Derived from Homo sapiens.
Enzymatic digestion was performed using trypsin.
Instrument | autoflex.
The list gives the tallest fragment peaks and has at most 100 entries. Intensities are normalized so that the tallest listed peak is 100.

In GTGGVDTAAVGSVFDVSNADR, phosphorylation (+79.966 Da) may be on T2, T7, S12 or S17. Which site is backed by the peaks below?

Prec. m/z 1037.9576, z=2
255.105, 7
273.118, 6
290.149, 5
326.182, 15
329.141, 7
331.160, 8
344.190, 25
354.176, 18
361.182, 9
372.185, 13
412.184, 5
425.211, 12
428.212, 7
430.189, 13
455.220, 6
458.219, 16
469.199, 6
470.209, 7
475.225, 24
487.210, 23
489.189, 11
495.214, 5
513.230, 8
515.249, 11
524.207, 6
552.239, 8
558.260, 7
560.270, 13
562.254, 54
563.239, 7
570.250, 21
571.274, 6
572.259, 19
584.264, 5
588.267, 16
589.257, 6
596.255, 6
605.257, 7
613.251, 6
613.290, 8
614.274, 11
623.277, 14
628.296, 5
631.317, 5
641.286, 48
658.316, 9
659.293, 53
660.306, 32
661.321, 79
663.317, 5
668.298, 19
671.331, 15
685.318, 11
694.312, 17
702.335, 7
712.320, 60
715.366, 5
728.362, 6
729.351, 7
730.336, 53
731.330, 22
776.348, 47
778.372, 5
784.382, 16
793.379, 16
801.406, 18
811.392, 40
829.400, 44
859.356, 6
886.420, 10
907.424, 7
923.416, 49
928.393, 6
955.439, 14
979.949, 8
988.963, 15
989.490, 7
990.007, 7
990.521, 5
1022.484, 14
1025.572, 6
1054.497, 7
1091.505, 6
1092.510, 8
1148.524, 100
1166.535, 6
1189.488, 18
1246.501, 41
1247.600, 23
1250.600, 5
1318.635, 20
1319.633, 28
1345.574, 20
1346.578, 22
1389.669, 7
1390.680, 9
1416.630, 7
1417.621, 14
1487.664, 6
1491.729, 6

It is on S12, making the peptide GTGGVDTAAVGS[+79.9663]VFDVSNADR. Take b8 at 659.293, b9 at 730.336 and b10 at 829.400: this evidence fits S12 and not T7. The fragment evidence, y5 at 562.254, y6 at 661.321 and y8 at 923.416, agrees with S12 but not with S17. Putting the modification on S12 matches b8 at 659.293, b9 at 730.336 and b10 at 829.400; putting it on T2 does not.

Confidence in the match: almost certain
Peak annotations: y2 +DR = 290.149 | y3 +A = 361.182 | y4 +N = 475.225 | y5 +S = 562.254 | y6 +V = 661.321 | y7 +D = 776.348 | y8 +F = 923.416 | y9 +V = 1022.484 | y10 +S[+79.9663] = 1189.488 | y11 +G = 1246.501 | y12 +V = 1345.574 | y13 +A = 1416.630 | y14 +A = 1487.664 | b4 = 273.118 | b5 +V = 372.185 | b6 +D = 487.210 | b7 +T = 588.267 | b8 +A = 659.293 | b9 +A = 730.336 | b10 +V = 829.400 | b11 +G = 886.420 | y10-H3PO4 = 1091.505 | y11-H3PO4 = 1148.524 | y12-H3PO4 = 1247.600 | y13-H3PO4 = 1318.635 | y14-H3PO4 = 1389.669 | b4-H2O = 255.105 | b5-H2O = 354.176 | b6-H2O = 469.199 | b7-H2O = 570.250 | b8-H2O = 641.286 | b9-H2O = 712.320 | b10-H2O = 811.392 | b12-H3PO4 = 955.439 | b13-H3PO4 = 1054.497 | a5 = 344.190 | a9 = 702.335 | a10 = 801.406 | precursor-H3PO4 2+ = 988.963 | GGVD internal = 329.141 | y10-H3PO4 iso1 = 1092.510 | y13-H3PO4 iso1 = 1319.633 | y12 iso1 = 1346.578 | y14-H3PO4 iso1 = 1390.680